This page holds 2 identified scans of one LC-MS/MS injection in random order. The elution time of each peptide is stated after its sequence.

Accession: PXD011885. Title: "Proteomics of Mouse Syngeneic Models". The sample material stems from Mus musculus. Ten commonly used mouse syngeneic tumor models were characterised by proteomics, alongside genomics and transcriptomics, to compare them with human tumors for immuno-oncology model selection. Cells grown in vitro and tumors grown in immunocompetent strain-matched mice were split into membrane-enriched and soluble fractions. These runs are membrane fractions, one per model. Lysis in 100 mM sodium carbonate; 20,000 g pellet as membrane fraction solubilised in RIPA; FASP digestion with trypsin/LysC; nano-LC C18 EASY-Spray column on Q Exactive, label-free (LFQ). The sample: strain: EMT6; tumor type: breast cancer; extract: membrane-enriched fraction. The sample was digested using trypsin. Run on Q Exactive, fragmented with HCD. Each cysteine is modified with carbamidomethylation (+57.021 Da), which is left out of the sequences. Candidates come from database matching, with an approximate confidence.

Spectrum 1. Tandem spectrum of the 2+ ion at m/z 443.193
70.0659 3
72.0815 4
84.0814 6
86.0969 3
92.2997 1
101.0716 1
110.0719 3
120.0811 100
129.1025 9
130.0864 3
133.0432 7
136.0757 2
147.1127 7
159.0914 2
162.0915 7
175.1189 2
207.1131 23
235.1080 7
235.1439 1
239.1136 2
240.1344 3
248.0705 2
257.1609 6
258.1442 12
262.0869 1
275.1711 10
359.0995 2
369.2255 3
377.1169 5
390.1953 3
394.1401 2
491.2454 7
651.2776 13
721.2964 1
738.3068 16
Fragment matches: 120.0811 imm(F), 207.1131 a2, 738.3068 y6, 651.2776 y5, 258.1442 y2-17, 275.1711 y2, 129.1025 y1-18, 133.0432 imm(C(cam)), 147.1127 y1, 235.1080 b2, 491.2454 y4, 84.0814 imm(K-17), 257.1609 y2-18, 130.0864 y1-17, 390.1953 y3, 248.0705 internal-SC, 101.0716 imm(Q), 262.0869 internal-CT
Potential peptides:
#1 FSCTDQK (99%)
Elution time: 23.4 minutes

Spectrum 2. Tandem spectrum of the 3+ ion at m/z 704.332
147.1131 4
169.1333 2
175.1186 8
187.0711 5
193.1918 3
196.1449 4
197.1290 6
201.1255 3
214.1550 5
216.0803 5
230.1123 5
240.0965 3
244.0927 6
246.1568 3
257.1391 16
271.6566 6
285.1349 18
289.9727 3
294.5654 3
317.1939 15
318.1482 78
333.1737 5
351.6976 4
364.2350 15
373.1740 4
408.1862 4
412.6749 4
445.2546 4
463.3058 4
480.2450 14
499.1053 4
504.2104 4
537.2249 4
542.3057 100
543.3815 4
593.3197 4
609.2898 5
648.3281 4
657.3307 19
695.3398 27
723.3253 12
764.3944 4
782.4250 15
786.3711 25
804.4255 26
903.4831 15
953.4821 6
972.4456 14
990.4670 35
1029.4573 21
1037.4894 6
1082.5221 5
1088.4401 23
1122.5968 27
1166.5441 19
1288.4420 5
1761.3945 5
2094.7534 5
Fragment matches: 542.3057 y5, 786.3711 y7, 1029.4573 y10, 657.3307 y6, 364.2350 b3, 782.4250 b7, 317.1939 y3, 972.4456 y9, 175.1186 y1, 244.0927 internal-GEG, 271.6566 y5^2, 953.4821 b9, 1082.5221 b10, 463.3058 b4, 445.2546 y4, 764.3944 b7-18, 246.1568 y2
Potential peptides:
#1 ILHVN[+0.9840]GFNGEGGEEDPQAAR (85%)
#2 ILHVNGFN[+0.9840]GEGGEEDPQAAR (5%)
Same sequence; the site is what is uncertain.
Elution time: 69.8 minutes